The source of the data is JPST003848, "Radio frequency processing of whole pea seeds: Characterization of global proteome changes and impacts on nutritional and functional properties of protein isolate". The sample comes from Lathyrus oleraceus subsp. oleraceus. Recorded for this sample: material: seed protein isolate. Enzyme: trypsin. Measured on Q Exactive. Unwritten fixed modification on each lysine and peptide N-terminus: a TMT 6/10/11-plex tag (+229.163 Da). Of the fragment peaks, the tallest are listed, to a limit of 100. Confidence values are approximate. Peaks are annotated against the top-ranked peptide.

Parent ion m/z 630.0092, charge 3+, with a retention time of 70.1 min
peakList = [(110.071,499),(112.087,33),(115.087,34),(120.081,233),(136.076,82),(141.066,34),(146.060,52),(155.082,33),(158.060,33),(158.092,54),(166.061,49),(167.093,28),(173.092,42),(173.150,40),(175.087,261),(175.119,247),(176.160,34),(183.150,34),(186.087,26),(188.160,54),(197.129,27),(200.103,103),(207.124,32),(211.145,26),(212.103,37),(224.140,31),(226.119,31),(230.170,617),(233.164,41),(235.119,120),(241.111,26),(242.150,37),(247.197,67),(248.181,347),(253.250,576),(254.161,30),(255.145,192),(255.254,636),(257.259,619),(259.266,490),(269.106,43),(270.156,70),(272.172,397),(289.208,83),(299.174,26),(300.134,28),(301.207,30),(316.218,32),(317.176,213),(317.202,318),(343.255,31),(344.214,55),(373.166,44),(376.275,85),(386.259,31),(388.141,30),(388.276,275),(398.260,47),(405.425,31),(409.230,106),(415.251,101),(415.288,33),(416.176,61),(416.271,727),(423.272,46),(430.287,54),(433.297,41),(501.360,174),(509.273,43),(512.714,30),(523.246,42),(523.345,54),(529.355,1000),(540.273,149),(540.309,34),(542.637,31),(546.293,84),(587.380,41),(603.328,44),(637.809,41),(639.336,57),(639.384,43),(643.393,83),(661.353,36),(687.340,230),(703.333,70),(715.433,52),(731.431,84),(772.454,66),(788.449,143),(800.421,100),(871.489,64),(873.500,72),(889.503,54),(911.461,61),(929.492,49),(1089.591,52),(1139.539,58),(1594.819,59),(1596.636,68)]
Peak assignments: y1 (175.12) | y2 (272.17) | y3 (409.23) | y4 (540.27) | y5 (687.34) | y6 (800.42) | b1 (317.20) | b2 (416.27) | b3 (529.36) | b4 (731.43) | b5 (788.45) | b6 (889.50) | y1-17 (158.09) | y2-18 (254.16) | y2-17 (255.15) | y4-17 (523.25) | y7-17 (911.46) | b2-18 (398.26) | b6-18 (871.49) | a1 (289.21) | a2 (388.28) | a3 (501.36) | int TA-18 (155.08) | int TA (173.09) | int AQ (200.10) | int HP-28 (207.12) | int HP (235.12) | int MH-28 (241.11) | int QL (242.15) | int MH (269.11) | int FMH (416.18) | imm. H (110.07) | imm. R-17 (112.09) | imm. F (120.08) | whole tag (230.17)
Call: SVLW[Oxidation]GTAQLFMHPR
Probability correct: 99%
Mods: oxidation on W4 | Monoisotopic mass: 1887.0028 Da | Share of listed intensity explained: 53% | From protein: Xylose isomerase (KIW84_040385, A0A9D4XA28) | Protein positions: 179-192 | Organism: Pisum sativum | Order taken from the database: A7-Q8